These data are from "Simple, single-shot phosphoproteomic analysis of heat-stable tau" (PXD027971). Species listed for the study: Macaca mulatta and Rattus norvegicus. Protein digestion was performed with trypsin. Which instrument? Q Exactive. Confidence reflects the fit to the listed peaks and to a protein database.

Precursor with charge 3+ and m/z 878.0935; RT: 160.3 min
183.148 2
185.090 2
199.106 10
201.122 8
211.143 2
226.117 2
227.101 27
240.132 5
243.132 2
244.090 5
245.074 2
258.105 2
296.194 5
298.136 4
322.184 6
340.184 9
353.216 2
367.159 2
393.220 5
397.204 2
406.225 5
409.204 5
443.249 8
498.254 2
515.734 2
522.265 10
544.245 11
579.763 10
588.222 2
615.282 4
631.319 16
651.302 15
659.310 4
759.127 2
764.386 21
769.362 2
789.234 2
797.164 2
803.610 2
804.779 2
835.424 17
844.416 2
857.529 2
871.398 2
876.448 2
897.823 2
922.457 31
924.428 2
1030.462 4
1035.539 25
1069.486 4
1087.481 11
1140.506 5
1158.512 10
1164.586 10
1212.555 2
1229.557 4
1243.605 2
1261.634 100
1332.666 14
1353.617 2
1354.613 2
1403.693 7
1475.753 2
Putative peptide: LSLESEGANEGAAAAPELSALEEAFR
Posterior probability: 99%
Theoretical neutral mass: 2631.2664 Da; Share of listed intensity explained: 85%; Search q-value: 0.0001; Source protein: Tubulin polymerization-promoting protein (Tppp, D3ZQL7); Protein positions: 30-55; Taxon: Rattus norvegicus; Observed mass: 2631.259 Da; Residues the ladder does not order: L1-S2, L3-E4, S5-E6, G7-E10, F25-R26
Fragment matches: y2 322.184 | y3 393.220 | y4 522.265 | y5 651.302 | y6 764.386 | y7 835.424 | y8 922.457 | y9 1035.539 | y10 1164.586 | y11 1261.634 | y11++ 631.319 | y12 1332.666 | y13 1403.693 | b2 201.122 | b4 443.249 | b6 659.310 | b10 1030.462 | b11 1087.481 | b12 1158.512 | b13 1229.557 | y7-H2O++ 409.204 | y11-H2O 1243.605 | b3-H2O 296.194 | b8-H2O 769.362 | b11-H2O 1069.486 | b12-H2O 1140.506 | b15-H2O 1353.617 | b15-NH3 1354.613 | int. PE-CO 199.106 | int. PE 227.101 | int. AAP 240.132 | int. LE 243.132 | int. NE 244.090 | int. EGA 258.105 | int. APE 298.136 | int. PEL 340.184 | int. PELSA 498.254